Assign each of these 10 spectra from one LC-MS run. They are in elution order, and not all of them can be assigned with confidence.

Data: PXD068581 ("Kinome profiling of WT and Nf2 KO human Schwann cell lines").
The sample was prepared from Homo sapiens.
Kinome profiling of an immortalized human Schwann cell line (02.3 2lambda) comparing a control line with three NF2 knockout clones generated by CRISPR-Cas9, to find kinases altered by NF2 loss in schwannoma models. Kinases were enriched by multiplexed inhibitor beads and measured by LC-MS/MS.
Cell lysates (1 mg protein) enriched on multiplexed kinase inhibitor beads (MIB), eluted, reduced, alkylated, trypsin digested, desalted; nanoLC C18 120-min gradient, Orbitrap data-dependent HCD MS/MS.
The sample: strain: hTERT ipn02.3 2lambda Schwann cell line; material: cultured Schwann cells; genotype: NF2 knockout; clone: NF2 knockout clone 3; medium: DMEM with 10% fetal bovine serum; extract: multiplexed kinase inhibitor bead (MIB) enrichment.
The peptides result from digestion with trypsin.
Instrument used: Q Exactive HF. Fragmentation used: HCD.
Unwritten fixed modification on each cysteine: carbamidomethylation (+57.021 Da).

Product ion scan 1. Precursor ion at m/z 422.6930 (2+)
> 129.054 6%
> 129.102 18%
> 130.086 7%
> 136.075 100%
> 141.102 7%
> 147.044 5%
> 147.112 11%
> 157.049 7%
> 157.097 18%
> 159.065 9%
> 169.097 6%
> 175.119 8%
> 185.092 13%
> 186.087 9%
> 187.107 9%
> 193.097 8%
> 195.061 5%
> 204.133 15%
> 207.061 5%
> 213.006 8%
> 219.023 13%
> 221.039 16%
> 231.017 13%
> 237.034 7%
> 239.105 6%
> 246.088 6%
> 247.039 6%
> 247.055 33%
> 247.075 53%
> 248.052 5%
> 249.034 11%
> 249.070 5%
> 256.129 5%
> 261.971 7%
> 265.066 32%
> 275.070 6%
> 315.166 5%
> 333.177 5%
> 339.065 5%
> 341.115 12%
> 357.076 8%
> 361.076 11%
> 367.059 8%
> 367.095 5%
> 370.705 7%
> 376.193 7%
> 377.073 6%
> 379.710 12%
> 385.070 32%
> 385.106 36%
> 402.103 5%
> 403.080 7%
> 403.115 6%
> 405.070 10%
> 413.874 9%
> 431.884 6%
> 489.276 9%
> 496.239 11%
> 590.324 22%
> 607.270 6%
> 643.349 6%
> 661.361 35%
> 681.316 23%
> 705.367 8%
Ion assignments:
129.102  y1-18
130.086  y1-17
136.075  imm Y
147.112  y1
187.107  y2-17
193.097  a2
204.133  y2
315.166  y3-18
333.177  y3
496.239  y4
607.270  y5-17
681.316  y6
Best hit: YGQYEGK
Conf.: 0.90
Bond coverage: 5 of 6
Protein match: Importin-9 (IPO9, Q96P70)
Location: 851-857

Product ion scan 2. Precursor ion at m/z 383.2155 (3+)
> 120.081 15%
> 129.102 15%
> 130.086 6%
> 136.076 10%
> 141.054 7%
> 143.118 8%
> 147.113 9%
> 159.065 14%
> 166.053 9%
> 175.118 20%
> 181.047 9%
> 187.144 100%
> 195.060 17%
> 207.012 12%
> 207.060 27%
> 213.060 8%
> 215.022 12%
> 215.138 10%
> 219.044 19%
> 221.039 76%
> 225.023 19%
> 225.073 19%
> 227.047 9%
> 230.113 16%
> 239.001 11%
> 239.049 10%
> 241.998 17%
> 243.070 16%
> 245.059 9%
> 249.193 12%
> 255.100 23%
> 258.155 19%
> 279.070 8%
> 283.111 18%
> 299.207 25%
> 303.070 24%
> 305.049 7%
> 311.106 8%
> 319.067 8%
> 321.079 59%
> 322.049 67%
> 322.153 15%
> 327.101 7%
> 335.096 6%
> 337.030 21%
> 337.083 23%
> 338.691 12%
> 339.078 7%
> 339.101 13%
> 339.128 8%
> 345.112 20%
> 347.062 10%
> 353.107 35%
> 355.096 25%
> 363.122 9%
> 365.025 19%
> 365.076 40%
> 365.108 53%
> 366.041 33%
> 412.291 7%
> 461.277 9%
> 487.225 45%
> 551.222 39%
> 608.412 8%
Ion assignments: no assignments
Best hit: unknown

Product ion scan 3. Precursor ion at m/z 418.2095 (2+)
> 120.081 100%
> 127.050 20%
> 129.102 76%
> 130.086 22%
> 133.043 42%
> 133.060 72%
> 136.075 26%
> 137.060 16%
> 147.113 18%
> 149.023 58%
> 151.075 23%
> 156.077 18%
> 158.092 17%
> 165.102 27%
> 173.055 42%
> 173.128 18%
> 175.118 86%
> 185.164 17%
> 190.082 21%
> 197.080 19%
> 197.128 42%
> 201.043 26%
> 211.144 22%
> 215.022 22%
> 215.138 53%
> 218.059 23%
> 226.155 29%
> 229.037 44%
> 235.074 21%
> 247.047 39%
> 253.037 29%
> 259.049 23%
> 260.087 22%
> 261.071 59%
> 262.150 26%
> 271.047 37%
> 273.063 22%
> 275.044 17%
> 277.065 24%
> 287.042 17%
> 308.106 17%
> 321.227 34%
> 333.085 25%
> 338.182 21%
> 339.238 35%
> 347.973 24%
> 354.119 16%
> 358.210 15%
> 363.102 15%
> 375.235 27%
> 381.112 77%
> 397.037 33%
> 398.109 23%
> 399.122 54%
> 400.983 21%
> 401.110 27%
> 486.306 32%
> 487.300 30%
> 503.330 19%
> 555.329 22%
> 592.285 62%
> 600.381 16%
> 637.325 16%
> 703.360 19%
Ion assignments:
120.081  imm F
133.043  imm C(cam)
133.060  y1
173.055  y2-17
190.082  y2
226.155  b2
321.227  b3-18
333.085  y3-17
339.238  b3
358.210  internal PLF
486.306  b4
703.360  b6
Best hit: KPLFCGN
Conf.: 0.95
Bond coverage: 5 of 6
Protein match: Cyclin-dependent kinase 4 (CDK4, P11802)
Location: 211-217

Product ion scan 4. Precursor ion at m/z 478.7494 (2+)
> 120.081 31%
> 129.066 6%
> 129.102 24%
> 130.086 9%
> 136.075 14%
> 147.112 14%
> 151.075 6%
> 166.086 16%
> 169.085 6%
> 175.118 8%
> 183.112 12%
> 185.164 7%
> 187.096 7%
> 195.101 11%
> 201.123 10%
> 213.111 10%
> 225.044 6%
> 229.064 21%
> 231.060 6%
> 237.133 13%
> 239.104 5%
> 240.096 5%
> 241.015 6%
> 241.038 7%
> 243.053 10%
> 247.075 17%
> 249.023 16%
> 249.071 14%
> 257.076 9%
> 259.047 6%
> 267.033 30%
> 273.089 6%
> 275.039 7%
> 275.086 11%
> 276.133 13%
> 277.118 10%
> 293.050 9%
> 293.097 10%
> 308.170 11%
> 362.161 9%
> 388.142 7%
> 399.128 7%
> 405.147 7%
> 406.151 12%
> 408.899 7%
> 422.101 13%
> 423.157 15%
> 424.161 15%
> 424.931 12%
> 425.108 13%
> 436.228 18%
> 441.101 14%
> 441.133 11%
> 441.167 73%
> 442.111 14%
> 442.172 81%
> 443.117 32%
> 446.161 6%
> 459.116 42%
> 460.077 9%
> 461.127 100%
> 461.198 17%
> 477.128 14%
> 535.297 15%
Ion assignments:
120.081  imm F
166.086  y1
237.133  b2
276.133  y2-18
277.118  y2-17
308.170  b3
436.228  b4
535.297  b5
Best hit: VHAQVQQF
Conf.: 0.70

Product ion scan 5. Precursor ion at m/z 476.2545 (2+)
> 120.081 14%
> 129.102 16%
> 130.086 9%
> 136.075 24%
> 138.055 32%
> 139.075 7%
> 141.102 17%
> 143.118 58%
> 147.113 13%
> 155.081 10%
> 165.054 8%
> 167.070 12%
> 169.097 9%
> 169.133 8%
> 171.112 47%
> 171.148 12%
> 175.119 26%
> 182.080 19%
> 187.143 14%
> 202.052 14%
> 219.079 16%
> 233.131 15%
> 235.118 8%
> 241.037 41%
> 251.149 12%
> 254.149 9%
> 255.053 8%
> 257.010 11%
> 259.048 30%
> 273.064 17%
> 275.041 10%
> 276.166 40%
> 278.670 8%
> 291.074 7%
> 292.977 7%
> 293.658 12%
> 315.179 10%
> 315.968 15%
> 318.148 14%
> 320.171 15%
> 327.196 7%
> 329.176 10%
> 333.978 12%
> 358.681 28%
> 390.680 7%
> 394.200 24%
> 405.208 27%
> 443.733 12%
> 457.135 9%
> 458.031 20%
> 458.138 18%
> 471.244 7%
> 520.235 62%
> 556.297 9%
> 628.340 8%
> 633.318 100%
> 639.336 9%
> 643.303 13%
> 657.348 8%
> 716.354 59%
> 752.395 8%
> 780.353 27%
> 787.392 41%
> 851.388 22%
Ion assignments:
136.075  imm Y
141.102  a2
169.097  b2
182.080  y1
320.171  b6-18^2
329.176  b6^2
556.297  b5
628.340  y5-18
639.336  b6-18
657.348  b6
Best hit: APHLHTLY
Conf.: 0.40

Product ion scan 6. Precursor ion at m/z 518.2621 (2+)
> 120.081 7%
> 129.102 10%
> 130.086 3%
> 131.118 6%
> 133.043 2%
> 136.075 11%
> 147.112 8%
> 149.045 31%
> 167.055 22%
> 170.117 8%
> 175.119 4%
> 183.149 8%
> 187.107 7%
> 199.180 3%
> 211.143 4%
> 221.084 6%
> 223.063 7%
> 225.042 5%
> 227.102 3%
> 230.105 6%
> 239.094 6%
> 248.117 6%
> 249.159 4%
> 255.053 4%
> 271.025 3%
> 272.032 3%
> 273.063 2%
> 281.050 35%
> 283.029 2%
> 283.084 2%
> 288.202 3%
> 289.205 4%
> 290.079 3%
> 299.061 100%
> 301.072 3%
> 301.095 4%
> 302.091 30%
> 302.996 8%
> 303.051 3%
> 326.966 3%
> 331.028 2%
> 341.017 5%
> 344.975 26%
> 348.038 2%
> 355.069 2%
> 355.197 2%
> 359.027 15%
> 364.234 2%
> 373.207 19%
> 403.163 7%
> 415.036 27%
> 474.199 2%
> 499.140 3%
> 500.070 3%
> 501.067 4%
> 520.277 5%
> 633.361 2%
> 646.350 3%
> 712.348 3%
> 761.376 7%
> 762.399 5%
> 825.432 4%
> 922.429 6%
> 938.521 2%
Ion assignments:
120.081  imm F
129.102  y1-18
130.086  y1-17
133.043  imm C(cam)
147.112  y1
355.197  y3-18
373.207  y3
403.163  b3
520.277  y4
633.361  y5
762.399  y6
922.429  y7
Best hit: ICEIFPEK
Conf.: 0.90
Bond coverage: 6 of 7
Protein match: Exportin-4 (XPO4, Q9C0E2)
Location: 987-994

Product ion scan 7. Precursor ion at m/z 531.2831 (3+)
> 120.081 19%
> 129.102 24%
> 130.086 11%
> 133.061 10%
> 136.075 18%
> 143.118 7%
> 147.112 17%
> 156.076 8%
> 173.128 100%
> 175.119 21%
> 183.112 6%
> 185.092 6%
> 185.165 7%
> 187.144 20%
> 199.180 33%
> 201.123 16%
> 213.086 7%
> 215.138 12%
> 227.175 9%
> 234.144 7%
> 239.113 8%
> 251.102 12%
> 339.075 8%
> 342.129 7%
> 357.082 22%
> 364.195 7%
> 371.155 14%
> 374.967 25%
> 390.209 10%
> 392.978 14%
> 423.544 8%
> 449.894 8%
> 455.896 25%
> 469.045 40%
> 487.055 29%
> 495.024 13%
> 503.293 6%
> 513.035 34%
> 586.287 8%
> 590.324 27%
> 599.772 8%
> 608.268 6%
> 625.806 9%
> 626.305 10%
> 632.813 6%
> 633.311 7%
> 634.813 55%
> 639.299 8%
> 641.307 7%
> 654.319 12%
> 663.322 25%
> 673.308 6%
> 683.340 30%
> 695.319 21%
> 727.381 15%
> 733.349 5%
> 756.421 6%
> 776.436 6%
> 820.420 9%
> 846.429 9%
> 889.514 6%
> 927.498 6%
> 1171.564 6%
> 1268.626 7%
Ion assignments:
175.119  y1
199.180  a2
227.175  b2
342.129  internal PDE
364.195  y6^2
390.209  y3
423.544  y11^3
455.896  y12^3
503.293  y4
586.287  y10^2
590.324  y5
625.806  y11-18^2
626.305  y11-17^2
634.813  y11^2
639.299  internal PPDESL
683.340  y12^2
727.381  y6
927.498  y8
1171.564  y10
1268.626  y11
Best hit: LLPPDESLHSLQSR
Conf.: 0.99
Bond coverage: 9 of 13
Protein match: Inhibitor of nuclear factor kappa-B kinase subunit alpha (CHUK, O15111)
Location: 327-340

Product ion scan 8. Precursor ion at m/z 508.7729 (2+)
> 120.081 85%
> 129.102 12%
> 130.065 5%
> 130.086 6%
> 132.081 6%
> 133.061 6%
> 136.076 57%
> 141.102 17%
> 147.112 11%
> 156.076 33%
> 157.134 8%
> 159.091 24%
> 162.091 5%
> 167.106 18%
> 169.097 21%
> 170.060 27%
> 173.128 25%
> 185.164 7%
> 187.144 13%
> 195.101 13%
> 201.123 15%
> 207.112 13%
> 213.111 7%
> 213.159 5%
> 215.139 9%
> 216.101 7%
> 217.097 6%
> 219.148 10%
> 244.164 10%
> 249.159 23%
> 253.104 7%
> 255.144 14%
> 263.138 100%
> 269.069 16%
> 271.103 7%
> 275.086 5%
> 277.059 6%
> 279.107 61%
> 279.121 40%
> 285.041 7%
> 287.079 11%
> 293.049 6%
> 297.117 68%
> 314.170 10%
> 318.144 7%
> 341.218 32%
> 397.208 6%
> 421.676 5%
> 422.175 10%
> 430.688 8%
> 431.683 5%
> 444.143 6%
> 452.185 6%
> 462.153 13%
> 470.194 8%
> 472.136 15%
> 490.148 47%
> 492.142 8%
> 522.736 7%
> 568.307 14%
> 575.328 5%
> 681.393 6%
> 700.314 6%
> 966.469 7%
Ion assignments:
120.081  imm F
156.076  y1
207.112  a2
217.097  b2-18
255.144  y2
318.144  b3-18
568.307  y5
681.393  y6
Best hit: FSTLAELVH
Conf.: 0.75

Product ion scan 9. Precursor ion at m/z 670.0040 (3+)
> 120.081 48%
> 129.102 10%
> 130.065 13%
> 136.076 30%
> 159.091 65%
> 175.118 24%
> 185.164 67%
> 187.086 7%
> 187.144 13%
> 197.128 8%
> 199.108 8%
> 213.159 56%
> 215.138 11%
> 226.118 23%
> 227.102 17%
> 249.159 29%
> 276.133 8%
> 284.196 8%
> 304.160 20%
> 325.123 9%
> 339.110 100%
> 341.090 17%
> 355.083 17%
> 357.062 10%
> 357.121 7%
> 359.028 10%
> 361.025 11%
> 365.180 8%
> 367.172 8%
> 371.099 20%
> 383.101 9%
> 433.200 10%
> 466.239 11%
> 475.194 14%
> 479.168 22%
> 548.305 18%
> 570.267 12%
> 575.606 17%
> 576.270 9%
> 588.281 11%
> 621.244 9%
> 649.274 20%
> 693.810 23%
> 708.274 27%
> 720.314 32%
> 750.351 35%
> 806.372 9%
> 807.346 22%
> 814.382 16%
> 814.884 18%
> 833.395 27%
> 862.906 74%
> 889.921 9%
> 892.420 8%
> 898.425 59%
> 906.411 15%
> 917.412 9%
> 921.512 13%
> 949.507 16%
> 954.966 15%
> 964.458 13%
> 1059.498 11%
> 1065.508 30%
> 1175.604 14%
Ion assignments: no assignments
Best hit: unidentified

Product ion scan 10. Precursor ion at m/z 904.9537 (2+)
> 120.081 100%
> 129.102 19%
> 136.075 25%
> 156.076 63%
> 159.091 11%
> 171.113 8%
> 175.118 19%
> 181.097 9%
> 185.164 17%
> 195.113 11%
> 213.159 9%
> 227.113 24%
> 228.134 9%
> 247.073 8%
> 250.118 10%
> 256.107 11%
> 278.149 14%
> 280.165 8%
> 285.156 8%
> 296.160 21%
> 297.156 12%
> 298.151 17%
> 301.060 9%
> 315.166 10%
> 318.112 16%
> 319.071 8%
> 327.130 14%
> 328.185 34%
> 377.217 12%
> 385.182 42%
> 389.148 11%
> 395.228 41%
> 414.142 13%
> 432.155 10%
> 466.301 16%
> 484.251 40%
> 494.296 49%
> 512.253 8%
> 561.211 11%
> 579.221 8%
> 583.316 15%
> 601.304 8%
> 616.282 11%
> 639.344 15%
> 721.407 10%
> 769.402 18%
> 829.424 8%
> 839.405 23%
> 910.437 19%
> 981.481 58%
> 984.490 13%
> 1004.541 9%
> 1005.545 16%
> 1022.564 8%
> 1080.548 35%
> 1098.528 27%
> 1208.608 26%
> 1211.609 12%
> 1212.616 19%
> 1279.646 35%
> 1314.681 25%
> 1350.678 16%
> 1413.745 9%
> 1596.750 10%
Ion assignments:
136.075  imm Y
175.118  y1
185.164  a2
213.159  b2
318.112  internal DMA
328.185  b3
389.148  internal DMAA
512.253  b5-18
601.304  b6
839.405  y7
910.437  y8
981.481  y9
1080.548  y10
1208.608  y11
1279.646  y12
1350.678  y13
1596.750  y15
Best hit: LVDMAAQVAAGMAYIER
Conf.: 0.99
Bond coverage: 10 of 16
Protein match: Tyrosine-protein kinase Fyn (FYN, P06241)
Location: 367-383